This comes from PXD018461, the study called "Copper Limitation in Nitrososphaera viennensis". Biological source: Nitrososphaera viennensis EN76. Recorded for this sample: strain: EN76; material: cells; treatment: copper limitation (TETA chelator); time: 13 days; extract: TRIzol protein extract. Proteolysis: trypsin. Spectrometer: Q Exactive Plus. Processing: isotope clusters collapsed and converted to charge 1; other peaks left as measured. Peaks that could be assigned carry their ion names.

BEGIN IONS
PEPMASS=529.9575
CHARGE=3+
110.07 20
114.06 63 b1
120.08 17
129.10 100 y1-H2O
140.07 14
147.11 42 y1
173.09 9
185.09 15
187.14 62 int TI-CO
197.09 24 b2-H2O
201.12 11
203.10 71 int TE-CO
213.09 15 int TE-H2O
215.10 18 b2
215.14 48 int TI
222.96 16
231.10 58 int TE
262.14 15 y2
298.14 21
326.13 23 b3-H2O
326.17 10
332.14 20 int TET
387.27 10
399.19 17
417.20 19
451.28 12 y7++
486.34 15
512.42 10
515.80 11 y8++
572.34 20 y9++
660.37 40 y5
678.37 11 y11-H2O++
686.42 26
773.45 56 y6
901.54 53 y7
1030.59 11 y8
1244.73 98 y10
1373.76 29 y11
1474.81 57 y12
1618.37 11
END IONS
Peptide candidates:
1. [Acetyl]-ATETIEKIERLDK, near certain
Mods: acetylation on the N-terminus
Calculated monoisotopic mass: 1586.8516 Da
Share of listed intensity explained: 80%
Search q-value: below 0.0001
Source protein: succinate dehydrogenase (sdhB, A0A060HCL0)
Residues: 2-14